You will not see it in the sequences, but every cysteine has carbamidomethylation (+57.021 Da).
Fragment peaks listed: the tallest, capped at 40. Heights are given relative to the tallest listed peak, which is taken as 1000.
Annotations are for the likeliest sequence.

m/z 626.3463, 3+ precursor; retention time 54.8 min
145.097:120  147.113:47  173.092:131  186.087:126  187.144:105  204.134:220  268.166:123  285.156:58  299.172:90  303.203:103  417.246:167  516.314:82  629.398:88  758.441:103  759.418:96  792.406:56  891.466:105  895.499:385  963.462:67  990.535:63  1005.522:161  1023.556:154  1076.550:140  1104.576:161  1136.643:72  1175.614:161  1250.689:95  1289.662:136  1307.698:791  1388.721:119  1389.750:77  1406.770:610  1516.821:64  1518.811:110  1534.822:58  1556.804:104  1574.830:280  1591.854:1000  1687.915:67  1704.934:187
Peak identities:
147.11,y1 +K
204.13,y2 +G
303.20,y3 +V
417.25,y4 +N
516.31,y5 +V
629.40,y6 +L
758.44,y7 +E
895.50,y8 +H
1023.56,y9 +Q
1136.64,y10 +L
1250.69,y11 +N
1307.70,y12 +G
1406.77,y13 +V
1534.82,y14 +Q
1591.85,y15 +G
1704.93,y16 +I
173.09,b2 +AT
1574.83,b15
1389.75,y13-NH3
1516.82,y14-H2O
1687.92,y16-NH3
268.17,b3-H2O
1556.80,b15-H2O
145.10,a2
186.09,int GQ
285.16,int GQV
299.17,int IGQ
Top hit: ATIGQVGNLQHELVNVGK
Assignment confidence: 0.99
Chemical formula: C81H137N25O26
Precursor mass error: +0.2 ppm
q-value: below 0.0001
Taxon: Staphylococcus aureus
Stretches of unproven order: A1-T2

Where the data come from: The sample was obtained from Staphylococcus aureus. Digestion: trypsin. Spectra were acquired on Orbitrap Fusion Lumos.